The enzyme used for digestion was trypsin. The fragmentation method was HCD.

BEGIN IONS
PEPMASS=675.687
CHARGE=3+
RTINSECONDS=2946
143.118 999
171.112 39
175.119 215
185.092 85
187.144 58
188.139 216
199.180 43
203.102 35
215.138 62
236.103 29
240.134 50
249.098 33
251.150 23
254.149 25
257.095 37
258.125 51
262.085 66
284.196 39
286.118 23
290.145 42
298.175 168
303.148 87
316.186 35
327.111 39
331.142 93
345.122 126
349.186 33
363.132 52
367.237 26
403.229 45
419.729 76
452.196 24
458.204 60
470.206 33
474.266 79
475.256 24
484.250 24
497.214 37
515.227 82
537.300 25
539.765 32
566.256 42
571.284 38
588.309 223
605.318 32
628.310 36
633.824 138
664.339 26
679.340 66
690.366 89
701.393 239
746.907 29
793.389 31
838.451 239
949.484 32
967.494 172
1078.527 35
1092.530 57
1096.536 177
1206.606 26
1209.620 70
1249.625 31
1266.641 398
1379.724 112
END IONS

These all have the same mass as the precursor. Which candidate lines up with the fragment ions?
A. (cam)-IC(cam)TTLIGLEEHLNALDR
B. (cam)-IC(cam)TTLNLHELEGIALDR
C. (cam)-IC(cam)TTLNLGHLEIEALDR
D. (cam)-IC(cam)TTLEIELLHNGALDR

A, which is (cam)-IC(cam)TTLIGLEEHLNALDR. Series b and y, matched ions: 20 for A, 9 for B, 9 for C and 9 for D.

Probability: 0.90
Fragment annotation:
  175.119 y1 +R
  290.145 y2 +D
  403.229 y3 +L
  474.266 y4 +A
  588.309 y5 +N
  701.393 y6 +L
  838.451 y7 +H
  419.729 y7^2+
  967.494 y8 +E
  484.250 y8^2+
  1096.536 y9 +E
  1209.620 y10 +L
  605.318 y10^2+
  1266.641 y11 +G
  633.824 y11^2+
  1379.724 y12 +I
  690.366 y12^2+
  746.907 y13^2+ +L
  171.112 b1 +(cam)-I
  331.142 b2 +C(cam)
  571.284 y5-17
  949.484 y8-18
  1078.527 y9-18
  539.765 y9-18^2+
  1249.625 y11-17
  515.227 b4-18
  628.310 b5-18
  143.118 a1
  303.148 a2
  185.092 internal-TT-18
  187.144 internal-TL-28
  203.102 internal-TT
  215.138 internal-TL
  251.150 internal-HL
  262.085 internal-C(cam)T
  284.196 internal-LIG
  298.175 internal-TTL-18
  316.186 internal-TTL
  345.122 internal-C(cam)TT-18
  363.132 internal-C(cam)TT